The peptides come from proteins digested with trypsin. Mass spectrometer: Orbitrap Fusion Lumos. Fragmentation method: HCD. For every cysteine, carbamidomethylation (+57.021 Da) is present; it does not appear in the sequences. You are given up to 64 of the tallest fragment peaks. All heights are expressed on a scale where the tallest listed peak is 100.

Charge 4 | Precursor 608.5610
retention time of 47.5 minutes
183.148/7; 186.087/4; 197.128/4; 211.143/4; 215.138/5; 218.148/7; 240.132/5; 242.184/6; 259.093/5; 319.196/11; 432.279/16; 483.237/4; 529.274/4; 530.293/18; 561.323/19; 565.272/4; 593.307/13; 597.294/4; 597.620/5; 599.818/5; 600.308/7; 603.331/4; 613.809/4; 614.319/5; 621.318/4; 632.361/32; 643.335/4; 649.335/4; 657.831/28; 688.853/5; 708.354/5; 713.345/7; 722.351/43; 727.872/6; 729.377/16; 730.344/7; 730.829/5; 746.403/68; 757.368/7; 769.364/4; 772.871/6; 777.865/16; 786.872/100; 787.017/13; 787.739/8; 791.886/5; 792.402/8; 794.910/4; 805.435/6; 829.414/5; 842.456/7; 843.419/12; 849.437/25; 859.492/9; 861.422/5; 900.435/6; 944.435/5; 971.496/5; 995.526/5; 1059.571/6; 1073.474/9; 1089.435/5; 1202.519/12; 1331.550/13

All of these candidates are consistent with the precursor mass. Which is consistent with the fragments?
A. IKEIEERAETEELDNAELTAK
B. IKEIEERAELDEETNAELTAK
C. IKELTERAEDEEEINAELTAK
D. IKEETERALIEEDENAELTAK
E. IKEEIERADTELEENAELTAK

It's C: IKELTERAEDEEEINAELTAK.

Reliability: near certain
Peak identities:
218.15  y2
319.20  y3
432.28  y4
561.32  y5
632.36  y6
746.40  y7
859.49  y8
242.18  b2
593.31  b10(2+)
657.83  b11(2+)
722.35  b12(2+)
786.87  b13(2+)
843.42  b14(2+)
900.44  b15(2+)
729.38  y7-NH3
842.46  y8-NH3
971.50  y9-NH3
713.35  b12-H2O(2+)
777.87  b13-H2O(2+)
186.09  int. NA
197.13  int. LT-H2O
215.14  int. LT
259.09  int. EE